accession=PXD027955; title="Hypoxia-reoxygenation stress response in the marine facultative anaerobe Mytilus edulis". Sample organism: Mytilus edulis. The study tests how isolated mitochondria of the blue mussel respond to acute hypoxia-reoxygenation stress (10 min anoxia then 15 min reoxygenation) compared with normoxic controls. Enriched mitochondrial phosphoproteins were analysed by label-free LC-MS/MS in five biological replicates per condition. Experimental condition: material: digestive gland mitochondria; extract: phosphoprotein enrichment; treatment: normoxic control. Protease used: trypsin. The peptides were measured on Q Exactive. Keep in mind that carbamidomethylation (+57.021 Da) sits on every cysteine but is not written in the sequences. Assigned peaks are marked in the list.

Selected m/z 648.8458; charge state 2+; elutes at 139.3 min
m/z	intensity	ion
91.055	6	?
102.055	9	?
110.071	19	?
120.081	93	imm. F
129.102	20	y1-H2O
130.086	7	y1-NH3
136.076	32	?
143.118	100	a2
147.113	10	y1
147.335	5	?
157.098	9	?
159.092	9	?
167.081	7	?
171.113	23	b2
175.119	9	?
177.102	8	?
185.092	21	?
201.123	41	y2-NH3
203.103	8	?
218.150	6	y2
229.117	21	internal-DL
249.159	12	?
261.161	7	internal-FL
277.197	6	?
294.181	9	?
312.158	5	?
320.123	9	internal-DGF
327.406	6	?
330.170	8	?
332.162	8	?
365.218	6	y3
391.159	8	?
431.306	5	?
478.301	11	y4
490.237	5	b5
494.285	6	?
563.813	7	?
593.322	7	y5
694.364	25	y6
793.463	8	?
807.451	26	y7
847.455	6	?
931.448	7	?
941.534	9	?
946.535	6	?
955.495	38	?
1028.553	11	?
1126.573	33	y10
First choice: AVDGFLTDLFAK
Match confidence: 99%
Mods: none | Calculated monoisotopic mass: 1295.6762 Da | Precursor error: +0.7 ppm | Cleavages seen: 8 of 11 | Protein: DEPDC5 (MEDL_21696, A0A8S3RDL5) | Organism: Mytilus edulis | Observed mass: 1295.677 Da